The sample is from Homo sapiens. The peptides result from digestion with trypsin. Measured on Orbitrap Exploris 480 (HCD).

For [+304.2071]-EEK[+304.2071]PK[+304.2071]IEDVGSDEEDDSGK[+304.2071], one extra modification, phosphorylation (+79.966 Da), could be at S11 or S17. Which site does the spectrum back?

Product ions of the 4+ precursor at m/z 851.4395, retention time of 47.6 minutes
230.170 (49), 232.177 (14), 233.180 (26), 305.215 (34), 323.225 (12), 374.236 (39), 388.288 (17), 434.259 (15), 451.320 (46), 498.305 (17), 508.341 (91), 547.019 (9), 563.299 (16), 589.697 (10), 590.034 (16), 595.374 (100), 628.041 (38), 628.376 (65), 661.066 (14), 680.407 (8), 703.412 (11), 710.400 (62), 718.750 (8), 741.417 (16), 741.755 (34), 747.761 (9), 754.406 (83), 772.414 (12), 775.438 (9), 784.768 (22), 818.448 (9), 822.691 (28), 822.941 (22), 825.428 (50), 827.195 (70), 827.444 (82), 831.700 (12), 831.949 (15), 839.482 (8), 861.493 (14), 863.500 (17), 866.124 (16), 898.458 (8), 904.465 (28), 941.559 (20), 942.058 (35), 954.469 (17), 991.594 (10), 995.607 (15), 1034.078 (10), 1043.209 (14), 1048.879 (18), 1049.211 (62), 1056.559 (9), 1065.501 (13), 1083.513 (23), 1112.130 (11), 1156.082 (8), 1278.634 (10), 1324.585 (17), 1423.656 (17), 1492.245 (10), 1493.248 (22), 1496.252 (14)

y3 at 595.374, y4 at 710.400 and y5 at 825.428 can be matched with the modification on S11, but not with it on S17. S11 carries the modification: [+304.2071]-EEK[+304.2071]PK[+304.2071]IEDVGS[+79.9663]DEEDDSGK[+304.2071].

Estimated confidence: 99%
Peak identities:
tag ion	305.215
b1	434.259
y1	451.320
b3++	498.305
y2	508.341
b2	563.299
b7+++	589.697
b7+++ isotope	590.034
y3	595.374
b8+++	628.041
b8+++ isotope	628.376
b9+++	661.066
y4	710.400
y5	825.428
b15+++	898.458
b8++	941.559
b8++ isotope	942.058
y6	954.469
b3	995.607
y7-H2O	1065.501
y7	1083.513
y10-H3PO4	1324.585
y11-H3PO4	1423.656